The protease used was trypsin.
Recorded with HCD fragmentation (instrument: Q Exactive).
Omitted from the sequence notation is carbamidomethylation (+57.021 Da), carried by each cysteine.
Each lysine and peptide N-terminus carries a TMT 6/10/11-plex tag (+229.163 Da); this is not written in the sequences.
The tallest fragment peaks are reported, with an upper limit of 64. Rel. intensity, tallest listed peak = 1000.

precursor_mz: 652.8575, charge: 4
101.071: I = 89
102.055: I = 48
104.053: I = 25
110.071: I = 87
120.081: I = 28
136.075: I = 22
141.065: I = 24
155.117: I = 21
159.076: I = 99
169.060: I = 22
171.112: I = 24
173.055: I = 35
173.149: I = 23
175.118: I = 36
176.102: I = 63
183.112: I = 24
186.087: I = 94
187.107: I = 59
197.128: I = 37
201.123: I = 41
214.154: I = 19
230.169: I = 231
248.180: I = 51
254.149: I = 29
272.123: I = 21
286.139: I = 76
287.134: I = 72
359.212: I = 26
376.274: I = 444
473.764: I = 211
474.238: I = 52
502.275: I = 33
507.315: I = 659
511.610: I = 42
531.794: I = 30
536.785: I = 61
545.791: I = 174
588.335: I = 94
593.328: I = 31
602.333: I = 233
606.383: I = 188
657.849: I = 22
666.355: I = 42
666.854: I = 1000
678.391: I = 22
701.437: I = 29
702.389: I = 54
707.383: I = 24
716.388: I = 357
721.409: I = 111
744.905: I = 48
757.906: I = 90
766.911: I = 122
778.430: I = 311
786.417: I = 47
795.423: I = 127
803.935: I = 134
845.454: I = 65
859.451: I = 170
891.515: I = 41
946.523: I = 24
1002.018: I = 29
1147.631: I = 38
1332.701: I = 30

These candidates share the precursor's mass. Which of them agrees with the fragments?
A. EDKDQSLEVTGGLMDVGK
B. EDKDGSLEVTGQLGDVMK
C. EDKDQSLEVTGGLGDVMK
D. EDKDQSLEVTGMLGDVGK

Choose B, EDKDGSLEVTGQLGDVMK. Matching b and y ions: 8 for A, 20 for B, 12 for C and 5 for D.

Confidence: 0.99
Annotated peaks: 376.274 y1+, 507.315 y2+, 606.383 y3+, 721.409 y4+, 778.430 y5+, 891.515 y6+, 359.212 b1+, 474.238 b2+, 946.523 b4+, 473.764 b4++, 502.275 b5++, 545.791 b6++, 602.333 b7++, 1332.701 b8+, 666.854 b8++, 716.388 b9++, 766.911 b10++, 795.423 b11++, 859.451 b12++, 1002.018 b15++, 536.785 b6-H2O++, 593.328 b7-H2O++, 657.849 b8-H2O++, 707.383 b9-H2O++, 757.906 b10-H2O++, 786.417 b11-H2O++, 141.065 internal TG-H2O, 159.076 internal TG, 171.112 internal LG, 173.055 internal DG, 183.112 internal SL-H2O, 186.087 internal GQ, 201.123 internal SL, 272.123 internal GDV, 286.139 internal LGD, 287.134 internal TGQ, 101.071 imm(Q), 102.055 imm(E), 104.053 imm(M), 230.169 whole tag